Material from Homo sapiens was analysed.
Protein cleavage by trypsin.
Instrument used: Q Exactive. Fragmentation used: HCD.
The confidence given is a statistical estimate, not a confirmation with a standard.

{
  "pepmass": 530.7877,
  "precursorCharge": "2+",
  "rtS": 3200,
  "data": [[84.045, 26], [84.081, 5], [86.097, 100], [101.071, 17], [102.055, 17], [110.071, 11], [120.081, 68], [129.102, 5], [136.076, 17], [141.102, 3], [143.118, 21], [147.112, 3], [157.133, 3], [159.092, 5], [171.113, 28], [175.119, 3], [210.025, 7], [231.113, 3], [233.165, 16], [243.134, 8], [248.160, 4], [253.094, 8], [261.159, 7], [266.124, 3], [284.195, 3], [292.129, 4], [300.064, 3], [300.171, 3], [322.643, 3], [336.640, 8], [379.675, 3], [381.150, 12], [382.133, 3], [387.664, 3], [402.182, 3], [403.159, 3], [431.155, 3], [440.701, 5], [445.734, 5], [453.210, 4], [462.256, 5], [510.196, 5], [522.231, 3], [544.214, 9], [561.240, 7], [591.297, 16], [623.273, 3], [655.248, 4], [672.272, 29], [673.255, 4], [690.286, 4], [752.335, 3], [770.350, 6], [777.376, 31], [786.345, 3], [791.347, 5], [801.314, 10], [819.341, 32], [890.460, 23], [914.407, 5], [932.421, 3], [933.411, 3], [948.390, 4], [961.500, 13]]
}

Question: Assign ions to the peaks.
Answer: {"y1": 147.11, "y2": 248.16, "y4": 462.26, "y5": 591.30, "y6": 777.38, "y7": 890.46, "y7^2": 445.73, "y8": 961.50, "b2": 171.11, "b3": 284.20, "y1-H2O": 129.10, "a2": 143.12, "int WED": 431.16, "Imm-E-H2O": 84.05, "Imm-K-NH3": 84.08, "Imm-L/I": 86.10, "Imm-E": 102.06, "Imm-W": 159.09}

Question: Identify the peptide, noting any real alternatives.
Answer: VALWEDVTK [firm, 99%]